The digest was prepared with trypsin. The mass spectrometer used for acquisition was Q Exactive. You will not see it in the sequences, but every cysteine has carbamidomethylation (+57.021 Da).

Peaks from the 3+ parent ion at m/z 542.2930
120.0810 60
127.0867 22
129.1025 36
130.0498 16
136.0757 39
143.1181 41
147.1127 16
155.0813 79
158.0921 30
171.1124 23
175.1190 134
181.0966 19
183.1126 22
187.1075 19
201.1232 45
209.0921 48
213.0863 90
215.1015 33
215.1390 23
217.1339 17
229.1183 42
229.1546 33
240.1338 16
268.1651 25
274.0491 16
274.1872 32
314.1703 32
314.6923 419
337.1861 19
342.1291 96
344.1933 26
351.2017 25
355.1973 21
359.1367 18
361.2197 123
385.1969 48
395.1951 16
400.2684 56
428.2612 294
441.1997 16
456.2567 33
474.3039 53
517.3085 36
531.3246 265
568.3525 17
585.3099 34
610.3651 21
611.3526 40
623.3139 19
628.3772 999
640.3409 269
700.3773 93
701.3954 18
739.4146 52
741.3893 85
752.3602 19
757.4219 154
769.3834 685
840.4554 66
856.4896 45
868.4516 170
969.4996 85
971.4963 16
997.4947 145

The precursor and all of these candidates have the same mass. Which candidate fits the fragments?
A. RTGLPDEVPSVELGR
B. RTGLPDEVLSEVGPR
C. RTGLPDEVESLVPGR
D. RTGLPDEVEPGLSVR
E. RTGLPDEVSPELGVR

RTGLPDEVEPGLSVR, candidate D. Counting the matched b and y ions gives 9 for A, 9 for B, 12 for C, 16 for D and 10 for E.

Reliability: 99%
What each peak is: y1 (175.1190) | y2 (274.1872) | y3 (361.2197) | y4 (474.3039) | y5 (531.3246) | y6 (628.3772) | y6^2+ (314.6923) | y7 (757.4219) | y8 (856.4896) | b3^2+ (158.0921) | b4 (428.2612) | b6 (640.3409) | b7 (769.3834) | b7^2+ (385.1969) | b8 (868.4516) | b9 (997.4947) | y3-17 (344.1933) | y6-18 (610.3651) | y6-17 (611.3526) | y7-18 (739.4146) | b6-17 (623.3139) | b7-17 (752.3602) | a4 (400.2684) | a7 (741.3893) | a8 (840.4554) | a9 (969.4996) | internal PG-28 (127.0867) | internal GL-28 (143.1181) | internal PG (155.0813) | internal GL (171.1124) | internal LS-18 (183.1126) | internal SV (187.1075) | internal LS (201.1232) | internal PD (213.0863) | internal EV (229.1183) | internal GLP (268.1651) | internal PDE (342.1291) | internal PGLS (355.1973) | internal PDEV (441.1997)